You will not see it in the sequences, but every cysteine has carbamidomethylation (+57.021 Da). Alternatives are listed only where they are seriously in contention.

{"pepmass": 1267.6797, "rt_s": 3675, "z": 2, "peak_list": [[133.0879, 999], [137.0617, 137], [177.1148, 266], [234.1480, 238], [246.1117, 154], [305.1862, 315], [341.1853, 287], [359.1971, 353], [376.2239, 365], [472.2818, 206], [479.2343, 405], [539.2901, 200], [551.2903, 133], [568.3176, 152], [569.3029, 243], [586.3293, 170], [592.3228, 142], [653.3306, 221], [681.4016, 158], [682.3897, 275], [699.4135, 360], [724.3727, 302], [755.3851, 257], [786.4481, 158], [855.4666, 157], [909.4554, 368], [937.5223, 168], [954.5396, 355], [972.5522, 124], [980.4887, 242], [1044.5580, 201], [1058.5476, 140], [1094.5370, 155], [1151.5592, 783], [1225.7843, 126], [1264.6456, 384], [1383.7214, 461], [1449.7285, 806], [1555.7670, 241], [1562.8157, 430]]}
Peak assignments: 234.15 y2, 246.11 b3, 305.19 y3, 341.19 b4-H2O, 359.20 b4, 376.22 y4, 472.28 b5, 539.29 y5, 568.32 b6-H2O, 569.30 b6-NH3, 586.33 b6, 653.33 y6, 681.40 b7-H2O, 682.39 b7-NH3, 699.41 b7, 724.37 y7, 786.45 b8, 855.47 b9-H2O, 909.46 y9, 954.54 b10-H2O, 972.55 b10, 980.49 y10, 1094.54 y11, 1151.56 y12, 1264.65 y13, 1449.73 y15, 1562.82 y16
Best hit: SGTIINLSSVIGQIGNAGQANYAASK (confidence 0.99)
PTMs: none; Intensity explained: 68%; Protein match: 3-oxoacyl-[acyl-carrier-protein] reductase (fabG, A0AAW8RB06); Protein positions: 132-157; Species: Carnobacterium divergens

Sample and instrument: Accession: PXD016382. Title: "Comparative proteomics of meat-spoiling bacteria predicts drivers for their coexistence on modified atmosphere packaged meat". Recorded for this sample: material: bacterial cells; medium: meat simulation medium; time: exponential growth phase. Proteins were proteolysed with trypsin. Mass spectrometer: Q Exactive HF-X. Fragmentation method: HCD.